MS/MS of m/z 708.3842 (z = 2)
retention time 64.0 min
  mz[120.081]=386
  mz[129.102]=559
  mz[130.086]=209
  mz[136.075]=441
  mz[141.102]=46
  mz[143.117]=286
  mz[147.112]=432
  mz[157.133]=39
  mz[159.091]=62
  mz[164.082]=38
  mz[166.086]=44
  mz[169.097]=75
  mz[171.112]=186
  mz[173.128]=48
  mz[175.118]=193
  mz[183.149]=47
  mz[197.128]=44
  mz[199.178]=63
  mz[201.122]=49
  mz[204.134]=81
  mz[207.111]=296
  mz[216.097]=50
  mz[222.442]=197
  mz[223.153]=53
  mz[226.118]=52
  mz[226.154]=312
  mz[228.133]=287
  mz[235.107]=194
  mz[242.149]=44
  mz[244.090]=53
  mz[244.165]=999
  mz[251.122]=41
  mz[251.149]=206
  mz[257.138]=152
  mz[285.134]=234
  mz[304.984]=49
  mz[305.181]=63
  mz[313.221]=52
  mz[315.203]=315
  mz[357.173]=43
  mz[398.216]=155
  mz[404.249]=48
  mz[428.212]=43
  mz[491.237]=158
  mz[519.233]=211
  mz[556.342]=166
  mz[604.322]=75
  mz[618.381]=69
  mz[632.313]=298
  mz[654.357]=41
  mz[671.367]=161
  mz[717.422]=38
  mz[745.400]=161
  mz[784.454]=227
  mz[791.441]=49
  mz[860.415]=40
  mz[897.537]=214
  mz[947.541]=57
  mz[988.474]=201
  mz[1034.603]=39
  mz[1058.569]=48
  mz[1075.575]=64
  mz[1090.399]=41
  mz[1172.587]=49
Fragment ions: 147.112 y1; 244.165 y2; 315.203 y3; 556.342 y5; 671.367 y6; 784.454 y7; 897.537 y8; 1034.603 y9; 235.107 b2; 519.233 b4; 632.313 b5; 745.400 b6; 860.415 b7; 988.474 b8; 1172.587 b10; 129.102 y1-18; 130.086 y1-17; 226.154 y2-18; 207.111 a2; 491.237 a4; 604.322 a5; 141.102 int(AP-28); 169.097 int(AP); 216.097 int(N[Deamidated]Q-28); 223.153 int(HL-28); 242.149 int(QI); 244.090 int(N[Deamidated]Q); 251.149 int(HL); 257.138 int(FH-28); 285.134 int(FH); 357.173 int(LN[Deamidated]Q); 398.216 int(FHL); 428.212 int(N[Deamidated]QIA); 120.081 imm(F); 136.075 imm(Y)
Ranking: {"AYFHLLN[Deamidated]QIAPK": "99%"}
PTMs: deamidation on N7
Formula: C68H102N16O17
Matched intensity: 75%
Backbone bonds with an ion: 10 of 11
Order not shown by the fragments: A1-Y2

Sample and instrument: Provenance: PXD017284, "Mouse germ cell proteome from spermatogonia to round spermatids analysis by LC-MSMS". The sample originates from Mus musculus. Sample details: material: male germ cells; fraction: fraction 4. The digestion used trypsin. The measurements used Q Exactive HF as the mass spectrometer and HCD for fragmentation.